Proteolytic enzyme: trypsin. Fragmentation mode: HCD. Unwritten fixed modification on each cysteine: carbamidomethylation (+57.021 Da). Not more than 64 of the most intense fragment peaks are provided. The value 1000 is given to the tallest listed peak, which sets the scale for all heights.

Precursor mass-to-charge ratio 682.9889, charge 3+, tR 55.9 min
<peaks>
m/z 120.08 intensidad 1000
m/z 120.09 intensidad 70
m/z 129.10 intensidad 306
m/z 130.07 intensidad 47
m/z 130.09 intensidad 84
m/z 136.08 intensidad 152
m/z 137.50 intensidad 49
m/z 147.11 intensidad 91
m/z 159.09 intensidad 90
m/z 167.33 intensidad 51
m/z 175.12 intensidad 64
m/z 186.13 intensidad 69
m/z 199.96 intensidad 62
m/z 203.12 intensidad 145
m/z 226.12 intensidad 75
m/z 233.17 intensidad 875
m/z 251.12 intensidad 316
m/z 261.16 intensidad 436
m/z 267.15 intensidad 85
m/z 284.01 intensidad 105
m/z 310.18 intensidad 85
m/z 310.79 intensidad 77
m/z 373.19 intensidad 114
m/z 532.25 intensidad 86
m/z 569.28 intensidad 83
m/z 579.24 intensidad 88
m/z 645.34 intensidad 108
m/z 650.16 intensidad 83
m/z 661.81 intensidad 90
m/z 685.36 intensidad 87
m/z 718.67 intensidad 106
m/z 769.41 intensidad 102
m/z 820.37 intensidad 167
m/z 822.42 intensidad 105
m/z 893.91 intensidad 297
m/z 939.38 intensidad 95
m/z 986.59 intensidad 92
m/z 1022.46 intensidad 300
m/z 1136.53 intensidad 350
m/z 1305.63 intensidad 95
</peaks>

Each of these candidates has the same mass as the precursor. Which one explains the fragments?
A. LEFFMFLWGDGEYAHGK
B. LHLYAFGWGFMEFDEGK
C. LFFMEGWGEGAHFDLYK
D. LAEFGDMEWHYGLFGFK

Select C (LFFMEGWGEGAHFDLYK).

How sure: 0.99
Explained peaks:
120.08 → imm. F
233.17 → a2
261.16 → b2
1136.53 → y10
129.10 → y1-H2O
893.91 → y15 2+
820.37 → y14 2+
136.08 → imm. Y
822.42 → y6
147.11 → y1
661.81 → y11 2+
159.09 → imm. W
685.36 → y5
310.18 → y2
130.09 → y1-NH3